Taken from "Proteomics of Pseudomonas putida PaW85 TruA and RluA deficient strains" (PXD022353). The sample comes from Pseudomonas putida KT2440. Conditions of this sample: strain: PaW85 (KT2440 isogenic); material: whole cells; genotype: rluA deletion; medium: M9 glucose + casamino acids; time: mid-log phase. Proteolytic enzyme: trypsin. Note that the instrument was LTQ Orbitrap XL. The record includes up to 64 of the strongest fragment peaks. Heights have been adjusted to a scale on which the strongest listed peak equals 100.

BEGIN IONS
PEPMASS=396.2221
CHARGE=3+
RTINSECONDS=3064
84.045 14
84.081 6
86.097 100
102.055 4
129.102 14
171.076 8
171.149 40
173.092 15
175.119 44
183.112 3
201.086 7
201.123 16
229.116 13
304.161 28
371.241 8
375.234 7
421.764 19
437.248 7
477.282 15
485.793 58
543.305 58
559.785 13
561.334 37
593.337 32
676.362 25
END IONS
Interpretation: TDQTTRLPVR [99%]
Mods: none | Chemical formula: C49H87N17O17 | Intensity explained: 53% | Bond coverage: 5 of 9 | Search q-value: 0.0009 | Species: Pseudomonas putida | Measured neutral mass: 1185.644 Da | Residues the ladder does not order: T4-L7, P8-V9
Assigned peaks: 84.045 Imm-Q-17, 86.097 Imm-L/I, 175.119 y1, 371.241 y3, 421.764 y7^2, 477.282 y8-17^2, 485.793 y8^2, 543.305 y9^2